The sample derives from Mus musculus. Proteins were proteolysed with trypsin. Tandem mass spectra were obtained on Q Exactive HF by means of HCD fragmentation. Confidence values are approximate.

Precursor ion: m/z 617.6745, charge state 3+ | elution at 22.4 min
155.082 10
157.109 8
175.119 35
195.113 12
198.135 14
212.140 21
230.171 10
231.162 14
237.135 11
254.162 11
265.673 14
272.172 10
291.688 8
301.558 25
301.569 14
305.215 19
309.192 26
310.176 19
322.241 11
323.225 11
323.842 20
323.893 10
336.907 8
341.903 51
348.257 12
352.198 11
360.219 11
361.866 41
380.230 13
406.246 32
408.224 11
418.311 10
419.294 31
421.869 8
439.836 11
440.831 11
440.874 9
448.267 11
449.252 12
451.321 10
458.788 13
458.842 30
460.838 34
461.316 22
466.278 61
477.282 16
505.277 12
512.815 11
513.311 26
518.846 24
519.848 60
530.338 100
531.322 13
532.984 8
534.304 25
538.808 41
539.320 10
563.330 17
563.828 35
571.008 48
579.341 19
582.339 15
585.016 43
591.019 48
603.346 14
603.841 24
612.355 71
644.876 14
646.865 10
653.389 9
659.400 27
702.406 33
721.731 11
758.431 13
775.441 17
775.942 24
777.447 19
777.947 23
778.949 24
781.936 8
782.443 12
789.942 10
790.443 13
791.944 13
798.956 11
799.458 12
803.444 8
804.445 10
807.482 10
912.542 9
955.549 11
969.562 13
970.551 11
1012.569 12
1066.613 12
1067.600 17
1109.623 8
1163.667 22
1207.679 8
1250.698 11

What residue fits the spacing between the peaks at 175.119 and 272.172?
The peaks are 97.053 apart, matching proline (P) with residue mass 97.053.

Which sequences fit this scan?
1. [TMTpro]-RS[Phospho]PPGPGVPRPPPR [99%]

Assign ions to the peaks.
| m/z | ion |
|---|---|
| 175.119 | y1 |
| 272.172 | y2 |
| 466.278 | y4 |
| 360.219 | y6++ |
| 563.828 | y11++ |
| 612.355 | y12++ |
| 461.316 | b1 |
| 231.162 | b1++ |
| 157.109 | y1-H2O |
| 254.162 | y2-H2O |
| 352.198 | y3-NH3 |
| 448.267 | y4-H2O |
| 449.252 | y4-NH3 |
| 702.406 | y6-NH3 |
| 955.549 | y9-NH3 |
| 1012.569 | y10-NH3 |
| 1109.623 | y11-NH3 |
| 603.841 | y12-NH3++ |
| 646.865 | y13-H3PO4++ |
| 530.338 | b2-H3PO4 |
| 265.673 | b2-H3PO4++ |
| 585.016 | prec-H3PO4+++ |
| 408.224 | int PGPGV |
| 505.277 | int PPGPGV |
| 305.215 | intact tag |